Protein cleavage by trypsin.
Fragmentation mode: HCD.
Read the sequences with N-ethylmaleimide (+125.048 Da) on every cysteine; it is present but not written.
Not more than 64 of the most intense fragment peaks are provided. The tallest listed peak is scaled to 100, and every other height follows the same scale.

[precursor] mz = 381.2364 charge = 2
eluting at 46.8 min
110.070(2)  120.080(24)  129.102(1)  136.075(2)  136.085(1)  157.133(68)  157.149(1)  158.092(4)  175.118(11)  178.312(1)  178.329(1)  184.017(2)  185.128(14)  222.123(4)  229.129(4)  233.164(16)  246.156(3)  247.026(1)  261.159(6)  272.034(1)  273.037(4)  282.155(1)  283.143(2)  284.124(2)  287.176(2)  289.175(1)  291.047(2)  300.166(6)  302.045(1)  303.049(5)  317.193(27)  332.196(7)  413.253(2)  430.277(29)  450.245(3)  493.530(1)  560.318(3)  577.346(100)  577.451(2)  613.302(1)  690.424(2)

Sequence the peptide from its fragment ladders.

The neutral mass of the precursor (m/z 381.2364, 2+) is 760.458 Da.

y-ion ladder, read starting at the C-terminus, from H2O plus a proton (19.018):
y1 175.118: +156.100 = R
y2 246.156: +71.038 = A
y3 317.193: +71.037 = A
y4 430.277: +113.084 = L/I
y5 577.346: +147.069 = F
y6 690.424: +113.078 = L/I
End of the y ladder to MH+: 71.04 = A

b ladder from the N-terminus, baseline proton = 1.007:
b2 185.128: +184.121 = a gap that may be A + L/I (this step gives no order)
b3 332.196: +147.068 = F

matched_peptide = AIFLAAR; calculated_mass = 760.460 Da. The mass differences alone cannot distinguish L from I.

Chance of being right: 0.99
Ions assigned:
120.080  immonium F
157.133  a(2)
158.092  y(1)-NH3
175.118  y(1)
185.128  b(2)
229.129  y(2)-NH3
233.164  int. IF-CO
246.156  y(2)
261.159  int. IF
289.175  y(5)²⁺
300.166  y(3)-NH3
317.193  y(3)
332.196  b(3)
413.253  y(4)-NH3
430.277  y(4)
560.318  y(5)-NH3
577.346  y(5)
690.424  y(6)